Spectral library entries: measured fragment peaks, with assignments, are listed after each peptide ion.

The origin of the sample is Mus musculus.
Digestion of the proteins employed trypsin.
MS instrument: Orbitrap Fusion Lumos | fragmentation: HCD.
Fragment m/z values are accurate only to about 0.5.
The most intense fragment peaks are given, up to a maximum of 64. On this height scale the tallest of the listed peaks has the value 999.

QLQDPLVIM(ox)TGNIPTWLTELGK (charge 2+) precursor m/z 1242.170
<peaks>
(147.16, 425) y1
(221.07, 102)
(244.13, 225)
(310.13, 121)
(317.10, 131) y3
(370.25, 91) b3
(467.19, 104) b4-H2O
(468.09, 87)
(485.26, 156) b4
(547.25, 130) y5
(565.22, 121) b5-NH3
(660.12, 91) y6
(668.17, 99)
(678.28, 116) b6-NH3
(766.25, 87) a7
(777.32, 105) b7-NH3
(782.30, 125)
(794.33, 262) b7
(795.34, 148) b7 13C
(878.09, 85)
(907.42, 107) b8
(955.54, 91)
(982.46, 138)
(999.85, 110)
(1044.56, 586) y9
(1045.48, 318) y9 13C
(1046.54, 168)
(1081.87, 94)
(1101.56, 197)
(1113.62, 91)
(1129.47, 999)
(1210.32, 106)
(1210.90, 98)
(1214.09, 120)
(1233.59, 262)
(1234.12, 165)
(1235.92, 105)
(1269.50, 96)
(1291.70, 82)
(1300.05, 244)
(1300.51, 137)
(1301.77, 103)
(1328.65, 106) y12
(1330.46, 103)
(1423.70, 99)
(1426.64, 98)
(1429.58, 116) y13
(1430.68, 97) y13 13C
(1439.73, 153) b13
(1450.92, 85)
(1576.67, 171) y14
(1577.69, 145) y14 13C
(1578.57, 83)
(1625.73, 82)
(1689.61, 133) y15
(1690.09, 123)
(1690.68, 205)
(1691.04, 94)
(1691.64, 114)
(1692.07, 114)
(1759.84, 164)
(1788.85, 157) y16
(1860.74, 87)
(1999.99, 83)
</peaks>
Est. probability: 99%

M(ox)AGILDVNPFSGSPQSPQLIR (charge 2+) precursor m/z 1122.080
<peaks>
(147.10, 385)
(175.05, 94) y1
(204.12, 79)
(219.06, 193) b2
(274.02, 85)
(276.07, 81) b3
(361.16, 248) a4
(389.09, 239) b4
(502.22, 139) b5
(603.24, 120)
(617.25, 181) b6
(626.30, 288) y5
(627.33, 138) y5 13C
(652.25, 110)
(698.24, 91) b7-H2O
(716.33, 158) b7
(778.39, 94)
(778.86, 131)
(779.32, 116)
(779.75, 111)
(830.33, 188) b8
(837.37, 288)
(938.52, 380) y8
(939.44, 282) y8 13C
(940.41, 105)
(1022.73, 80)
(1023.45, 120)
(1025.52, 144) y9
(1026.46, 98) y9 13C
(1064.42, 121)
(1065.49, 86)
(1070.17, 97)
(1073.41, 144)
(1082.49, 248) y10
(1083.42, 243)
(1104.88, 130)
(1112.97, 84) precursor-H2O 2+
(1113.49, 167)
(1113.98, 122)
(1169.53, 125) y11
(1170.52, 129)
(1305.48, 107) b13
(1314.50, 90)
(1315.37, 86)
(1413.64, 999) y13
(1414.64, 744) y13 13C
(1415.24, 114)
(1415.67, 193)
(1427.56, 205)
(1428.54, 98)
(1527.66, 440) y14
(1528.56, 341) y14 13C
(1528.95, 100)
(1529.68, 163)
(1556.72, 81)
(1611.83, 84)
(1612.77, 84)
(1626.78, 163) y15
(1627.83, 169) y15 13C
(1741.78, 199) y16
(1742.75, 237) y16 13C
(1854.79, 157) y17
(1855.72, 161) y17 13C
(1856.82, 100)
</peaks>
Est. probability: 99%

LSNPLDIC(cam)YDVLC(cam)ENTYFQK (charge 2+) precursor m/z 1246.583
<peaks>
(147.12, 251) y1
(276.16, 169)
(315.12, 215) b3
(326.14, 433)
(412.14, 232) b4
(422.19, 379) y3
(439.21, 215)
(440.31, 186)
(585.22, 241) y4
(622.23, 292) b6-H2O
(640.26, 419) b6
(641.21, 160) b6 13C
(686.20, 167) y5
(735.37, 180) b7-H2O
(736.33, 189) b7-NH3
(753.29, 235) b7
(754.31, 180)
(800.38, 222) y6
(877.28, 177)
(929.38, 247) y7
(969.27, 169)
(1021.41, 161)
(1089.42, 921) y8
(1089.94, 826) y17 2+
(1090.47, 659)
(1197.51, 149)
(1202.49, 665) y9
(1203.51, 441) y9 13C
(1204.50, 224)
(1215.08, 229)
(1225.52, 567)
(1226.17, 267)
(1226.62, 276)
(1227.54, 176)
(1237.47, 150) precursor-H2O 2+
(1238.07, 242)
(1238.57, 187)
(1301.61, 259) y10
(1307.11, 217)
(1307.62, 285)
(1371.63, 229)
(1372.15, 303)
(1372.57, 230)
(1416.61, 439) y11
(1417.59, 428) y11 13C
(1421.15, 177)
(1421.64, 182)
(1459.57, 200)
(1460.57, 163)
(1461.53, 182)
(1579.47, 193)
(1579.78, 190) y12
(1580.63, 422)
(1619.81, 148)
(1720.71, 157)
(1721.63, 157)
(1739.64, 999) y13
(1740.65, 913) y13 13C
(1741.64, 381)
(1852.66, 333) y14
(1853.73, 483)
(1854.79, 189)
(1967.66, 196) y15
(1968.75, 484)
</peaks>
Est. probability: 99%

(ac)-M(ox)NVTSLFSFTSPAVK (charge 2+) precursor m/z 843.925
<peaks>
(136.16, 156)
(147.08, 191) y1
(175.14, 135)
(183.12, 187)
(185.13, 191)
(186.18, 341)
(187.16, 173)
(190.02, 266) b1
(201.14, 185)
(255.11, 131)
(258.15, 167)
(304.12, 541) b2
(315.16, 189)
(355.09, 268)
(375.10, 517) a3
(376.27, 133)
(403.09, 535) b3
(404.06, 143) b3 13C
(414.22, 508) y4
(415.15, 133) y4 13C
(441.05, 150)
(466.15, 149)
(486.18, 134) b4-H2O
(501.21, 244) y5
(504.15, 466) b4
(555.15, 196)
(573.22, 286) b5-H2O
(591.10, 152) b5
(602.25, 235) y6
(652.18, 141)
(686.34, 420) b6-H2O
(691.42, 166)
(732.22, 191)
(745.34, 153)
(749.31, 240) y7
(759.15, 130)
(776.34, 156)
(790.46, 185)
(803.69, 189)
(812.43, 369)
(812.86, 145)
(824.08, 204)
(826.25, 463)
(827.27, 166)
(834.84, 147) precursor-H2O 2+
(835.55, 247)
(836.38, 569) y8
(837.24, 334) y8 13C
(839.21, 148)
(983.48, 572) y9
(984.42, 232) y9 13C
(985.41, 171)
(990.39, 137)
(1016.55, 171)
(1096.52, 222) y10
(1097.51, 210)
(1103.55, 135)
(1131.49, 133)
(1183.64, 282) y11
(1184.61, 316)
(1284.61, 999) y12
(1285.62, 837) y12 13C
(1286.63, 211)
(1302.61, 144)
</peaks>
Est. probability: 99%